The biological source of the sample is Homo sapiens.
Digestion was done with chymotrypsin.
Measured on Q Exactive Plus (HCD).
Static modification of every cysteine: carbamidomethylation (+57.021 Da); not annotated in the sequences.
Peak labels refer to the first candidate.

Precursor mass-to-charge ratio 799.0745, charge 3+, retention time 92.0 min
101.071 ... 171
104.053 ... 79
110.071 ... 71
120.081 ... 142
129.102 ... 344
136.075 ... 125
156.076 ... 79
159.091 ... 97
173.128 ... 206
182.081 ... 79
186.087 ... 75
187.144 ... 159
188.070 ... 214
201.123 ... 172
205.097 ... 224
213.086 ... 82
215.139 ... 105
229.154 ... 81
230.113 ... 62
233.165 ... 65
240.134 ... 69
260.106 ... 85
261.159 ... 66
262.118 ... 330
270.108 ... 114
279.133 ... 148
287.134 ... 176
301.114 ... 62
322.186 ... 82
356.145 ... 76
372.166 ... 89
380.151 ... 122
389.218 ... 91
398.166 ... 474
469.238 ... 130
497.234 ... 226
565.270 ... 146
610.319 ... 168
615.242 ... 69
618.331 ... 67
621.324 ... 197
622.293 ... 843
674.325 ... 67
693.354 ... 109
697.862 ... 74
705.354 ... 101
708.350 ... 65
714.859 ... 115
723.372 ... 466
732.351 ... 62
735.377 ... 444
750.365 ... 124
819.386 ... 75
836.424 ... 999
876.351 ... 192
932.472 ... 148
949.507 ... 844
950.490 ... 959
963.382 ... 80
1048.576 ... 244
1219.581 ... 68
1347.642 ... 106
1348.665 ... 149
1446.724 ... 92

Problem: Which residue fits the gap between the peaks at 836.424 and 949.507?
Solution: The gap equals 113.083 and corresponds to leucine or isoleucine (L/I), which has a residue mass of 113.084.

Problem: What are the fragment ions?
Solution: 322.186 = y2 +RF; 565.270 = y4 +NE; 622.293 = y5 +G; 735.377 = y6 +I; 836.424 = y7 +T; 949.507 = y8 +I; 1048.576 = y9 +V; 723.372 = y13++; 201.123 = b2 +SL; 708.350 = b6; 950.490 = b8 +EL; 1219.581 = b11 +PDG; 1347.642 = b12 +Q; 674.325 = b12++; 1446.724 = b13 +V; 819.386 = b7-H2O; 932.472 = b8-H2O; 714.859 = b13-H2O++; 173.128 = a2; 186.087 = GQ internal; 187.144 = IT-CO internal; 213.086 = PD internal; 215.139 = IT internal; 270.108 = PDG internal; 301.114 = DGQ internal; 398.166 = PDGQ internal; 497.234 = PDGQV internal; 610.319 = PDGQVI internal; 101.071 = Q immonium; 120.081 = F immonium; 136.075 = Y immonium

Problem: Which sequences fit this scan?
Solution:
* SLEKSYELPDGQVITIGNERF - almost certain

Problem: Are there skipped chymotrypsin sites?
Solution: Yes, 2; the enzyme did not cut after L2 and Y6.

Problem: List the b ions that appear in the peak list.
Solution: b2, b6, b8, b11, b12 and b13.

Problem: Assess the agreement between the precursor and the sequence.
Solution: Calculated m/z: 799.0762; error: -2.1 ppm.